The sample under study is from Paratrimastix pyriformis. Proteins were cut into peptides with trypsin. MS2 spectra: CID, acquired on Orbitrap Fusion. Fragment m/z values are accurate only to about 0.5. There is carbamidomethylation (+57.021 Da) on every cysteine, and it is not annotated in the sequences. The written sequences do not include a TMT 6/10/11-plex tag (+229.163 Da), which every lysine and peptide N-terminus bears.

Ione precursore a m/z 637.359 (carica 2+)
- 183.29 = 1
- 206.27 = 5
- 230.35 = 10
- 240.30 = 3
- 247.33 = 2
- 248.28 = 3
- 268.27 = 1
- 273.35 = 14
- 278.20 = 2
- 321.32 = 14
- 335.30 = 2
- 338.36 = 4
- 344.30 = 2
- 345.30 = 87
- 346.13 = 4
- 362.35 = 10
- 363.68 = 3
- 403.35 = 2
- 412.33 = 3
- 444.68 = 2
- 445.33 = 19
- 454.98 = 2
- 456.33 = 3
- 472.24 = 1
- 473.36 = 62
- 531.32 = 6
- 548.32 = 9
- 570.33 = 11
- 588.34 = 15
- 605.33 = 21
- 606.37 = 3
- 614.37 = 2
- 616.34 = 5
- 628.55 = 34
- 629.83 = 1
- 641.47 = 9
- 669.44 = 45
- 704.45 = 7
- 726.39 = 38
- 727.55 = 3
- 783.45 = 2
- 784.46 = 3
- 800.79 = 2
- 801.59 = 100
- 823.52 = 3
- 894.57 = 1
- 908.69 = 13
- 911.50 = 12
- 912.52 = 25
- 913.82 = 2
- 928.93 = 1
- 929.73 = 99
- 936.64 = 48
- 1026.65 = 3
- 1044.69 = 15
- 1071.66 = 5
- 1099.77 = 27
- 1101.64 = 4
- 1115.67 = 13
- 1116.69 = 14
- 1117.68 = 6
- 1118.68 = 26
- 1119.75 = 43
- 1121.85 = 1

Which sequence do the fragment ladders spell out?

Precursor m/z 637.359, charge 2+, neutral mass 1272.703 Da.

Stepping through the y ions from the C-terminus, beginning from water plus a proton (19.018):
y2 338.36: +319.34 = a gap consistent with R + Y
y4 548.32: +209.96 = a gap consistent with L/I + P
y5 605.33: +57.01 = G
y6 704.45: +99.12 = V
y7 801.59: +97.14 = P
y8 929.73: +128.14 = Q
The whole peptide (MH+) lies 343.98 above the last y ion, matching D with the terminal +229.16

b series, N-terminal end first, starting from the mass of a proton (1.007):
b1 345.30: +344.29 = D with the terminal +229.16
b2 473.36: +128.06 = Q
b3 570.33: +96.97 = P
b4 669.44: +99.11 = V
b5 726.39: +56.95 = G
b6 823.52: +97.13 = P
b7 936.64: +113.12 = L/I
b8 1099.77: +163.13 = Y
The gap from the last b ion to the whole peptide (MH+, less water) is 155.93, which corresponds to R

It matches DQPVGPIYR, which is 1272.703 Da by calculation. The mass differences alone cannot distinguish L from I.

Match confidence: 0.99
Annotation:
y2-NH3 321.32
y2 338.36
b1 345.30
a2 445.33
b2-NH3 456.33
b2 473.36
y4-NH3 531.32
y4 548.32
b3 570.33
y5-NH3 588.34
y5 605.33
y5 isotope 606.37
parent-H2O 2+ 628.55
a4 641.47
b4 669.44
y6 704.45
b5 726.39
b5 isotope 727.55
y7-NH3 784.46
y7 801.59
b6 823.52
a7 908.69
y8-NH3 912.52
y8 929.73
b7 936.64
a8 1071.66
b8 1099.77